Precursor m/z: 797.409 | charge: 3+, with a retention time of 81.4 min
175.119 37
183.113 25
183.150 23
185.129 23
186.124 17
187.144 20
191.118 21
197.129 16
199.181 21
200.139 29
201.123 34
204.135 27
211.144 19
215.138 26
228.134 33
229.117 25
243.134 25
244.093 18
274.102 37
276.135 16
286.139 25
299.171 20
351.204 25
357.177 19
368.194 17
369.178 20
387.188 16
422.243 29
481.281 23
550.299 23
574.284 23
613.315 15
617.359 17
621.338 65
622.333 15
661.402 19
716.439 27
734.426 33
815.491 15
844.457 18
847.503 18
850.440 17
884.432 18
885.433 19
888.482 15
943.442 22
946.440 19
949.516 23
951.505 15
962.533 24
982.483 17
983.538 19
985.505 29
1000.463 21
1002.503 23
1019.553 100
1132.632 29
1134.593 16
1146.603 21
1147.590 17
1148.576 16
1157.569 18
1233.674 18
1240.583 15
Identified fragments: no assignments
Peptide matches: unassigned
Precursor neutral mass: 2389.205 Da

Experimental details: The biological material was derived from Maribacter sp. MAR_2009_72. Sample details: strain: MAR_2009_72 (DSM 29384); material: cells; medium: HaHa_100V with 0.3 g/L casamino acids; treatment: galactose; dose: 2 g/L; time: harvest at OD600 0.25. Digestion of the proteins employed trypsin. For these measurements the instrument was Q Exactive HF and fragmentation was done by HCD.